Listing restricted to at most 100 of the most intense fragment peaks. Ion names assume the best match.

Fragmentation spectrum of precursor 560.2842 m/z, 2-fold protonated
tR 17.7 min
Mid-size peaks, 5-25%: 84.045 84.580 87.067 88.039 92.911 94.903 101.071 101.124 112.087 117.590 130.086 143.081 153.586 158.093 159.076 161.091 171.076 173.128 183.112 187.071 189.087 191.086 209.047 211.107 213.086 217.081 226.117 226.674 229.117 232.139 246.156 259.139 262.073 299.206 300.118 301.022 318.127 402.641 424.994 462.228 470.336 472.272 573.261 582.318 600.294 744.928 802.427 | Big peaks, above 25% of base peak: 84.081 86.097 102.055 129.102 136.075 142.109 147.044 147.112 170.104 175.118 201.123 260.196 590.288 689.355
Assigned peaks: 175.12 y1 +R, 246.16 y2 +A, 462.23 y4 +SE, 590.29 y5 +Q, 689.36 y6 +V, 189.09 b2 +TS, 318.13 b3 +E, 158.09 y1-NH3, 573.26 y5-NH3, 171.08 b2-H2O, 300.12 b3-H2O, 161.09 a2, 84.05 imm E-H2O, 86.10 imm L/I, 101.07 imm Q, 102.06 imm E, 112.09 imm R-NH3
Putative peptide: TSELVQSEAR
Confidence: confident
Modified residues: none
Calculated mass: 1118.5568 Da
Cleavages seen: 7 of 9
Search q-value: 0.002
From protein: histidine kinase (NITMOv2_3271, A0A0K2GFN3)
Taxon: Nitrospira moscoviensis
Measured neutral mass: 1118.554 Da

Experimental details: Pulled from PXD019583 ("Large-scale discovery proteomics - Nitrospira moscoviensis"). Derived from Nitrospira moscoviensis. Conditions of this sample: run type: fraction series; strain: M-1; genome: NZ_CP011801.1; material: cells; medium: NOB mineral salts medium with nitrite; setting: membrane bioreactor, steady state; extract: soluble protein fraction, high pH reversed-phase fractionated; fraction: high pH fraction 1. Proteins were subjected to digestion with trypsin. Instrument | Q Exactive.